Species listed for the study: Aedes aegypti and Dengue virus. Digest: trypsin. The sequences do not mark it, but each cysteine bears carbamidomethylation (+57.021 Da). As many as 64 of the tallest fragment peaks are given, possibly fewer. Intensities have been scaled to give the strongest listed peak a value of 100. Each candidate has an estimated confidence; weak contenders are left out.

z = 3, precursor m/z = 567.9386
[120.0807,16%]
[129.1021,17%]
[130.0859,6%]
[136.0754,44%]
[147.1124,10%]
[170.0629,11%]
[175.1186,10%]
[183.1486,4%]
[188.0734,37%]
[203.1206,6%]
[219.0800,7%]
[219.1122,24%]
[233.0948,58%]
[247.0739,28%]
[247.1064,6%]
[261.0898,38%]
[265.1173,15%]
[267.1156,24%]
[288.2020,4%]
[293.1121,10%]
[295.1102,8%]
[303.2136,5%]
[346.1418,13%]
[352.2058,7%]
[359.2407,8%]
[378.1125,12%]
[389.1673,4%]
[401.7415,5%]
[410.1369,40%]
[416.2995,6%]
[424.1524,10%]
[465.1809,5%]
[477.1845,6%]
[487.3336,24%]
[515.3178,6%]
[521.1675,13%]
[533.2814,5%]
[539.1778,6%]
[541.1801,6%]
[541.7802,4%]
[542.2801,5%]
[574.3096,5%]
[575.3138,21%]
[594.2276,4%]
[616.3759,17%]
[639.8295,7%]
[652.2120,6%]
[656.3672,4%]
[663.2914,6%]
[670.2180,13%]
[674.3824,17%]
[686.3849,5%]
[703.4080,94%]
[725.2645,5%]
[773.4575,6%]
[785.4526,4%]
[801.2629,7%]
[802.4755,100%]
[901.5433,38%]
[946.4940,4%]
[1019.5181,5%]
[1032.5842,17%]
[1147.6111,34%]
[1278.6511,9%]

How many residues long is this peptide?
Residues: 14.

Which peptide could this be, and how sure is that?
MEYMDMVVSEALRK (99%)

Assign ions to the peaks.
147.1124 is y1+, 303.2136 is y2+, 416.2995 is y3+, 487.3336 is y4+, 616.3759 is y5+, 703.4080 is y6+, 352.2058 is y6++, 802.4755 is y7+, 401.7415 is y7++, 901.5433 is y8+, 1032.5842 is y9+, 1147.6111 is y10+, 574.3096 is y10++, 1278.6511 is y11+, 639.8295 is y11++, 261.0898 is b2+, 424.1524 is b3+, 670.2180 is b5+, 801.2629 is b6+, 129.1021 is y1-H2O+, 130.0859 is y1-NH3+, 686.3849 is y6-NH3+, 785.4526 is y7-NH3+, 652.2120 is b5-H2O+, 233.0948 is a2+, 219.0800 is int MD-CO, 247.0739 is int MD, 265.1173 is int EY-CO, 267.1156 is int YM-CO, 293.1121 is int EY, 295.1102 is int YM, 346.1418 is int DMV, 378.1125 is int MDM, 410.1369 is int YMD, 477.1845 is int MDMV, 539.1778 is int EYMD, 541.1801 is int YMDM, 136.0754 is imm. Y

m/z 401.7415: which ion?
Peak at m/z 401.7415, assigned y7++: the last 7 residues (VSEALRK), charge 2+.